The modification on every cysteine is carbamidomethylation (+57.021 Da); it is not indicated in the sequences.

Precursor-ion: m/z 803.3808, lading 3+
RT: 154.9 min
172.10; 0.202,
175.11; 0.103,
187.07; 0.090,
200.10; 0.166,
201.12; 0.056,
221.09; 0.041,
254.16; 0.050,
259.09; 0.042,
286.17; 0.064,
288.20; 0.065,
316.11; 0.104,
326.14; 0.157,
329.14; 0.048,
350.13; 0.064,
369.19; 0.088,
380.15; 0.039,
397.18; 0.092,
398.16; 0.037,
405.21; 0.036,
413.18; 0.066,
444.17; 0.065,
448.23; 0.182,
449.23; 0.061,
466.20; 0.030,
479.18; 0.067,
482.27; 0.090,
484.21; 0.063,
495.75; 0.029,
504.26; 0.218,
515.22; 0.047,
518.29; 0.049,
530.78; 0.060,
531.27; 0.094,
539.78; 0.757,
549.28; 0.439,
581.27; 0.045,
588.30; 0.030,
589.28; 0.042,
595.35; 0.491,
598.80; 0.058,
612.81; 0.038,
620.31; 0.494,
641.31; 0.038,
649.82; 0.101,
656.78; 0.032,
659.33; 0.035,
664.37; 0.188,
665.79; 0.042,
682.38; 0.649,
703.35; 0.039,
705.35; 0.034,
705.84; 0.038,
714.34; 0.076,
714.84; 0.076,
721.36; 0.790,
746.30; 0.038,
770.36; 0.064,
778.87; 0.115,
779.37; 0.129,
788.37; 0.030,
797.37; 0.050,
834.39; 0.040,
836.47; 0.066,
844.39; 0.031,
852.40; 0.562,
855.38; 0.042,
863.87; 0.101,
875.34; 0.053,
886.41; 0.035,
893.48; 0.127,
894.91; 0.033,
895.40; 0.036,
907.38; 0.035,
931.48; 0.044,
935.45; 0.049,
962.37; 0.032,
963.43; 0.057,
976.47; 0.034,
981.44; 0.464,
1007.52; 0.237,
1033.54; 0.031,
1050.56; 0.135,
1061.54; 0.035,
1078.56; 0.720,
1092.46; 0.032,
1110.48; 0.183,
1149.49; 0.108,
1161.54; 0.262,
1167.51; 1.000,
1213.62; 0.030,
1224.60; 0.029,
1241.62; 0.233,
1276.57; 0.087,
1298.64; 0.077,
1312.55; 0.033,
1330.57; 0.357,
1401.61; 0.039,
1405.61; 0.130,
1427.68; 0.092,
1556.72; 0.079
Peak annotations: none made
Candidates: no confident match
Precursor neutral mass: 2407.121 Da

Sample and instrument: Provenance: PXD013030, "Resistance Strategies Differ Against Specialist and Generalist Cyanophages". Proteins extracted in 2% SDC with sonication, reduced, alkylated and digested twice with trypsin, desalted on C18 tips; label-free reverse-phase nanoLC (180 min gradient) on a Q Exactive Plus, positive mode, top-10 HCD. Sample details: organism: Synechococcus; treatment: cyanophage infection. The proteins underwent trypsin digestion. Peptides were fragmented with HCD.